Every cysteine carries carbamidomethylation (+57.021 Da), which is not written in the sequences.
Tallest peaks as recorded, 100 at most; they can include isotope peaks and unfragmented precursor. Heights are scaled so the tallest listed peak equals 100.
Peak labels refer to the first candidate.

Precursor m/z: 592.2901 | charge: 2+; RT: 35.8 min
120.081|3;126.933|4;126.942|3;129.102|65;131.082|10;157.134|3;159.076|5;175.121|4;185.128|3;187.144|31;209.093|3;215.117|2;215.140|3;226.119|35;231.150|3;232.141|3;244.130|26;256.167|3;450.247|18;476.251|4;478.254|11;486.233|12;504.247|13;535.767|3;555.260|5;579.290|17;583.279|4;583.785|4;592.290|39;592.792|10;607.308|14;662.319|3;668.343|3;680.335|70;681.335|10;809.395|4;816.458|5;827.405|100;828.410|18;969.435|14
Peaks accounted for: 120.081 is F immonium, 175.121 is y1, 215.117 is y2-NH3, 232.141 is y2, 244.130 is internal DK, 450.247 is y4, 476.251 is a4, 478.254 is y8++, 486.233 is b4-H2O, 504.247 is b4, 535.767 is y9++, 579.290 is y5, 592.290 is p++, 592.792 is p++ isotope, 680.335 is y6, 681.335 is y6 isotope, 809.395 is y7-H2O, 827.405 is y7, 828.410 is y7 isotope
Top candidate: (ac)-ADKFTEFAGR, 99%
Formula: C53H78N14O17
Calculated mass: 1182.5669 Da
Error: -1.1 ppm
Intensity explained: 62%
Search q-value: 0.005
Source protein: Prohibitin (Phb2, A0A2B4SKY2)
Organism: Stylophora pistillata

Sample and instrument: Sample organism: Stylophora pistillata. The study asks how two pocilloporid corals, Stylophora pistillata and Pocillopora damicornis, adjust their proteomes to ocean acidification. Colonies were kept for about two months in seawater at control (~480 ppm), moderate (~940 ppm) or high (~2800 ppm) pCO2, and whole-body tissue was analysed by label-free quantitative proteomics with three or more replicates per species and treatment. Conditions of this sample: material: whole body tissue; treatment: seawater pCO2 ~940 ppm; time: 62 days; medium: seawater at 28 C; method: Q Exactive HF, label-free. Digestion enzyme: trypsin. Peptide fragmentation: HCD.